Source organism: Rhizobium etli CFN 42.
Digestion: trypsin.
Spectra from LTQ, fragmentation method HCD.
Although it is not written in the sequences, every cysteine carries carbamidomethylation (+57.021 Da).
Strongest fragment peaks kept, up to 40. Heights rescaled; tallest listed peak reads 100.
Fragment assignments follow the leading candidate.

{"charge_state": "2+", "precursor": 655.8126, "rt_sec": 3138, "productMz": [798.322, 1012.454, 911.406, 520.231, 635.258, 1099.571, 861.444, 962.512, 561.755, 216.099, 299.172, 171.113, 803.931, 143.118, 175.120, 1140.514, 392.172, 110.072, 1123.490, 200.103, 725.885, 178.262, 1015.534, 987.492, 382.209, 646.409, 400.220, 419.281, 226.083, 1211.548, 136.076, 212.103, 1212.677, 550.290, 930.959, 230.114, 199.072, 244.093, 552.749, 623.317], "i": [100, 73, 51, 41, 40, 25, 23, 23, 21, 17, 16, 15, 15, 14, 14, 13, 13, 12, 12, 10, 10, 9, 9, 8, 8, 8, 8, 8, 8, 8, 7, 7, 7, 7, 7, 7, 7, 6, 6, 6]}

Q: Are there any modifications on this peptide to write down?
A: None to report.

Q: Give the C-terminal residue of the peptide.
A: R (arginine).

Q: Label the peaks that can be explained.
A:
175.120: y1
392.172: y3
520.231: y4
635.258: y5
798.322: y6
911.406: y7
1012.454: y8
1140.514: y9
1211.548: y10
171.113: b2
299.172: b3
400.220: b4
1123.490: y9-NH3
561.755: y9-H2O 2+
382.209: b4-H2O
143.118: a2
200.103: int. AQ
212.103: int. QT-H2O
216.099: int. DQ-CO
230.114: int. QT
244.093: int. DQ
136.076: imm. Y

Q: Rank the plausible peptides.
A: VAQTLYDQGCR - confident